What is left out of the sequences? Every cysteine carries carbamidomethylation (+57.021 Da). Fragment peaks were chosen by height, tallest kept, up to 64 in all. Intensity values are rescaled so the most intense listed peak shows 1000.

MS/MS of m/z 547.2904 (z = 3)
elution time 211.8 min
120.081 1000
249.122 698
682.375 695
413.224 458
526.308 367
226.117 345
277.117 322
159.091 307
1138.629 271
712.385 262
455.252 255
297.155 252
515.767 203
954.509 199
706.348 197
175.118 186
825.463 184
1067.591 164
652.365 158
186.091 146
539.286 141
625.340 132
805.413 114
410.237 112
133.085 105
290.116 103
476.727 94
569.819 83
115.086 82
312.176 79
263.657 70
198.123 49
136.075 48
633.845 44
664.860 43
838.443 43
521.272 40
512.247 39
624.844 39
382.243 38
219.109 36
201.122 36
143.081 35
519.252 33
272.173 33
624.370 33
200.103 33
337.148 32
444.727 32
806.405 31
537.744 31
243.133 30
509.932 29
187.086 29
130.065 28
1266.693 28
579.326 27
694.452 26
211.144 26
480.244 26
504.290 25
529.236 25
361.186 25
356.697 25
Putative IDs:
* FEPQALELWITHR: very strong
Modifications: none | Formula: C77H114N20O20 | Monoisotopic mass: 1638.8518 Da | Precursor mass error: -1.5 ppm | Bonds covered: 11 of 12 | Measured neutral mass: 1638.849 Da
Matched peaks:
120.081 → Imm-F
249.122 → a2
682.375 → y11(2+)
413.224 → y3
526.308 → y4
226.117 → internal PQ
277.117 → b2
159.091 → Imm-W
1138.629 → y9
712.385 → y5
455.252 → y11(3+)
297.155 → internal PQA
954.509 → y7
175.118 → y1
825.463 → y6
1067.591 → y8
652.365 → internal PQALEL
625.340 → y10-NH3(2+)
410.237 → internal PQAL
569.819 → y9(2+)
312.176 → y2
263.657 → y4(2+)
198.123 → internal PQ-CO
633.845 → y10(2+)
624.844 → y10-H2O(2+)
200.103 → internal QA
243.133 → internal LE
1266.693 → y10
356.697 → y5(2+)

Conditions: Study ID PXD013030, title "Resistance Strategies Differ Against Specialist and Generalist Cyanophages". Conditions of this sample: organism: Synechococcus; treatment: cyanophage infection. The protein sample was treated with trypsin for digestion. Instrument = Q Exactive; fragmentation = HCD.